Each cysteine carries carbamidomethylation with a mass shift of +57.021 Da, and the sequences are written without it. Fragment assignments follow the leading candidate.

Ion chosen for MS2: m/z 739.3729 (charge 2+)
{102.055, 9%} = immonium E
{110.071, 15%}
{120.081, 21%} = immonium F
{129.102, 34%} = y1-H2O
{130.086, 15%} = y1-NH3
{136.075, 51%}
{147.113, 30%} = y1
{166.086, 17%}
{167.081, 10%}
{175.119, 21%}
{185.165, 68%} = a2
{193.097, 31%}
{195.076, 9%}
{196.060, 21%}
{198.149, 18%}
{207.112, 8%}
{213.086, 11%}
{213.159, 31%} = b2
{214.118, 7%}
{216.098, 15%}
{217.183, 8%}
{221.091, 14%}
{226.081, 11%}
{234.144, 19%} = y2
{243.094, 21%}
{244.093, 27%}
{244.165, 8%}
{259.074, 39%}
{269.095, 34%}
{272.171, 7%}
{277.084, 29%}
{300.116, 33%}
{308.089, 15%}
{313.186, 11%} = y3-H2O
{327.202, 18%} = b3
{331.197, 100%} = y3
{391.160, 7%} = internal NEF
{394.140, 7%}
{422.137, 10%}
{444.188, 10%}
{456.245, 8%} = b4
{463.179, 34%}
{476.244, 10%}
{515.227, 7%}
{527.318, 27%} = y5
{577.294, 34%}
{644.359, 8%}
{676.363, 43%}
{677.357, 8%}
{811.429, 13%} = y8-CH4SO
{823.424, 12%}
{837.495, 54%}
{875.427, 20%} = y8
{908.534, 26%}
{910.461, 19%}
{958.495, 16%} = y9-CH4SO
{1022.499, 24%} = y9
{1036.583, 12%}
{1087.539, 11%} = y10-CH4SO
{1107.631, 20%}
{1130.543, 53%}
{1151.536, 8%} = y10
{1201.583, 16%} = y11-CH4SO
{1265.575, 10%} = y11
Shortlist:
1. LVNEFSNM(ox)PVPSK, 99%
PTMs: oxidation on M8
Calculated mass: 1476.7283 Da
Precursor error: +2.0 ppm
Matched intensity: 38%
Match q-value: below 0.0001
Source protein: Ubiquitin carboxyl-terminal hydrolase (usp10, A0A0R4IVE2)
Neutral mass: 1476.731 Da
Order not fixed by the main ion series: L1-V2, S6-M8, P9-V10

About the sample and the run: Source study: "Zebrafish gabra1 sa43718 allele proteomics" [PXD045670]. The sample under study is from Danio rerio. The sample: material: whole brain homogenate. The proteins had been digested by trypsin. Spectra were acquired on Q Exactive.